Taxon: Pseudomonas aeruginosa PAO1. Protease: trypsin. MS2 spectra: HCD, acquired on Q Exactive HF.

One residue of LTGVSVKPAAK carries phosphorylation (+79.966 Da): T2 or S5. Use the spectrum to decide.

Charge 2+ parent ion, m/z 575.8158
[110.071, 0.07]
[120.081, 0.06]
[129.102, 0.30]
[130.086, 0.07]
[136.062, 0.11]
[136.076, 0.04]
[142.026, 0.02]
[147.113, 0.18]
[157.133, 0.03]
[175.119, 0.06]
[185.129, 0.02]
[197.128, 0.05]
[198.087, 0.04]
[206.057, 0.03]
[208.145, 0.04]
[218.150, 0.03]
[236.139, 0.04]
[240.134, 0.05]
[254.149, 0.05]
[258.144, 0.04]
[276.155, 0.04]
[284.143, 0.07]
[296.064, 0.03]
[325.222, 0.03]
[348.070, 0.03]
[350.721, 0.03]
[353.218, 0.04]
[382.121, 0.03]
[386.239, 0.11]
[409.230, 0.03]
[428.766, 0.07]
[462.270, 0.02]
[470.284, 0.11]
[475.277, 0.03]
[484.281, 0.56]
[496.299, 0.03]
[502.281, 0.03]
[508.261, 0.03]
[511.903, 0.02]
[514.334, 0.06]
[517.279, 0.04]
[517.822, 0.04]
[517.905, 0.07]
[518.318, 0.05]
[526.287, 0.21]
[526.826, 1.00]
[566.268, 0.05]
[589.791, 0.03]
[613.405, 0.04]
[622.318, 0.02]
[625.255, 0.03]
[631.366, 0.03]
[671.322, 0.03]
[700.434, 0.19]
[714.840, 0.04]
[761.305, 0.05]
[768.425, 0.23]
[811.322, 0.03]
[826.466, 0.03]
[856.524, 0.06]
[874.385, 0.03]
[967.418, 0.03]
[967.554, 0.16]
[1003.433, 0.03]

The ion evidence from y9^2 at 428.766, y7 at 700.434 and y9 at 856.524 matches a modified T2 and not a modification on S5. The modification resides on T2; written in full, LT(+79.97)GVSVKPAAK.

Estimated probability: 99%
Assignments:
526.826,prec-H3PO4^2
129.102,y1-H2O
700.434,y7
147.113,y1
470.284,y10-H3PO4^2
386.239,y4
130.086,y1-NH3
428.766,y9^2
856.524,y9
514.334,y5
254.149,b3-H3PO4
197.128,b2-H3PO4
240.134,PAA internal
353.218,b4-H3PO4
613.405,y6
325.222,VKP internal
350.721,y7^2
218.150,y2